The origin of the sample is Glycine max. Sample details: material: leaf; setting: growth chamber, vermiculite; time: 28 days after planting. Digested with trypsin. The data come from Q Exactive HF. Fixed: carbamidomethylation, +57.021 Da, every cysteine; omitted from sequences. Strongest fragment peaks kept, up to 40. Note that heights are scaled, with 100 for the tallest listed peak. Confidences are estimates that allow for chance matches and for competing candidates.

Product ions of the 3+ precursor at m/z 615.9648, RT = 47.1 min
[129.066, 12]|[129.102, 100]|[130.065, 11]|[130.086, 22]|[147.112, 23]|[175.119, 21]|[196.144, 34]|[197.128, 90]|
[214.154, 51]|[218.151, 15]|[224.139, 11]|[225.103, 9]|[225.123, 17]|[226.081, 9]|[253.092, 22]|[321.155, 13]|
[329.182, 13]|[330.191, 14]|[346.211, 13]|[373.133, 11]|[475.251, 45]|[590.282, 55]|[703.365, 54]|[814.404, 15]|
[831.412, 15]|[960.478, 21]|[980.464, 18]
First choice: QLENGDKTEQIDEQAK - 99%
Modifications: none
Elemental formula: C75H124N22O32
Calculated monoisotopic mass: 1844.8752 Da
Precursor error: -1.4 ppm
Intensity explained: 64%
Protein match: MBD domain-containing protein (LOC100776785, C6TKN4)
Location: 156-171
Order taken from the database: Q1-T8
Explained peaks: y1 at 147.112; y2 at 218.151; y3 at 346.211; y4 at 475.251; y5 at 590.282; y6 at 703.365; y7 at 831.412; y8 at 960.478; y1-H2O at 129.102; y1-NH3 at 130.086; y3-NH3 at 329.182; y7-NH3 at 814.404; b2-H2O at 224.139; b2-NH3 at 225.123; a2 at 214.154